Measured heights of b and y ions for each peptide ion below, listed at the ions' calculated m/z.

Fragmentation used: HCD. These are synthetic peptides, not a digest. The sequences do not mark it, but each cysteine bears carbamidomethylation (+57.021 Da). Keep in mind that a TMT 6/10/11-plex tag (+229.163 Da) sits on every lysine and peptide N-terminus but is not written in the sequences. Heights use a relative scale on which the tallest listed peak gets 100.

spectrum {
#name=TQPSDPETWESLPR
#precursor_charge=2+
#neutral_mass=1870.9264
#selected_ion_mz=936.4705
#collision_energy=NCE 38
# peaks
175.12; 8% (y1)
272.17; 19% (y2)
331.22; 42% (b1)
385.26; 4% (y3)
459.28; 46% (b2)
472.29; 28% (y4)
556.33; 2% (b3)
601.33; 3% (y5)
758.39; 67% (b5)
787.41; 5% (y6)
888.46; 13% (y7)
984.48; 5% (b7)
1085.53; 6% (b8)
1114.55; 100% (y9)
1413.66; 10% (y12)
1487.69; 1% (b11)
}

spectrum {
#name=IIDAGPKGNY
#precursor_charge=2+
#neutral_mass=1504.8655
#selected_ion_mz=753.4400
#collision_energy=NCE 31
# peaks
343.25; 54% (b1)
456.34; 25% (b2)
571.37; 100% (b3)
577.37; 24% (b7²⁺)
605.88; 12% (b8²⁺)
642.40; 22% (b4)
662.90; 38% (b9²⁺)
699.42; 19% (b5)
710.40; 3% (y4)
807.46; 29% (y5)
864.48; 42% (y6)
935.51; 100% (y7)
1050.54; 42% (y8)
1163.63; 61% (y9)
}

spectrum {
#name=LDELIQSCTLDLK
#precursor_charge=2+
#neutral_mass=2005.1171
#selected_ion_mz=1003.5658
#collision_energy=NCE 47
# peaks
343.25; 27% (b1)
376.28; 32% (y1)
458.28; 100% (b2)
489.36; 30% (y2)
587.32; 82% (b3)
604.39; 5% (y3)
700.41; 34% (b4)
717.47; 2% (y4)
813.49; 10% (b5)
818.52; 1% (y5)
941.55; 3% (b6)
}

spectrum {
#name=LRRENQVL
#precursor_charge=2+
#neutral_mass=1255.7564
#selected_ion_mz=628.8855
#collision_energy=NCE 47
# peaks
132.10; 16% (y1)
231.17; 14% (y2)
343.25; 33% (b1)
392.75; 17% (b4²⁺)
449.77; 100% (b5²⁺)
499.36; 16% (b2)
513.80; 16% (b6²⁺)
563.34; 5% (b7²⁺)
758.42; 14% (y6)
898.54; 12% (b5)
}